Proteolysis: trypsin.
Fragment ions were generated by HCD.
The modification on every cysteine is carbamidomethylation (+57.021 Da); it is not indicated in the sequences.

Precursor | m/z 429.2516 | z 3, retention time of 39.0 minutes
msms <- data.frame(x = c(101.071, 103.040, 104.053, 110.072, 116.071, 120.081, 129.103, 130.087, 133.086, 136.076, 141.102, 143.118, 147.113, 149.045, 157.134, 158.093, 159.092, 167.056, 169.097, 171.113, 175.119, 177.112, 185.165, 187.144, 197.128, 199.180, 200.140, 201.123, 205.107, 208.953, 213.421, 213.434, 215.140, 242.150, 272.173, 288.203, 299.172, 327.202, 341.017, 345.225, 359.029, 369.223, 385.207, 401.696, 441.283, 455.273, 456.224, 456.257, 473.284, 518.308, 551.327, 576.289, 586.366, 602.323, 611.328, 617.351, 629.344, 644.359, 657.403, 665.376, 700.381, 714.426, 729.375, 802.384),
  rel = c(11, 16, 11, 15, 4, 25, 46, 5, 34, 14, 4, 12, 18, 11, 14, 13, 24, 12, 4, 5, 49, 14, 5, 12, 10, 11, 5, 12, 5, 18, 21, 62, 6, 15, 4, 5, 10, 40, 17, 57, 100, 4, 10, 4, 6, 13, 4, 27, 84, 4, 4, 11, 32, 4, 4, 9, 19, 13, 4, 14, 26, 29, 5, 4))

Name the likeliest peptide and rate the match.
* AKVAAMGALQGLR	0.99

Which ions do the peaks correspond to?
{"101.071": "immonium Q", "104.053": "immonium M", "141.102": "b3-H2O++", "158.093": "y1-NH3", "175.119": "y1", "177.112": "b4-NH3++", "200.140": "b2", "242.150": "internal-VAA", "288.203": "y2", "299.172": "internal-LQG", "345.225": "y3", "441.283": "b5", "455.273": "y4-H2O", "456.257": "y4-NH3", "473.284": "y4", "586.366": "y5", "611.328": "b7-H2O", "629.344": "b7", "657.403": "y6", "700.381": "b8", "714.426": "y7"}

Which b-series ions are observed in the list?
b2, b5, b7 and b8.

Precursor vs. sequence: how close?
The m/z calculates to 429.2518, so the error is -0.5 ppm.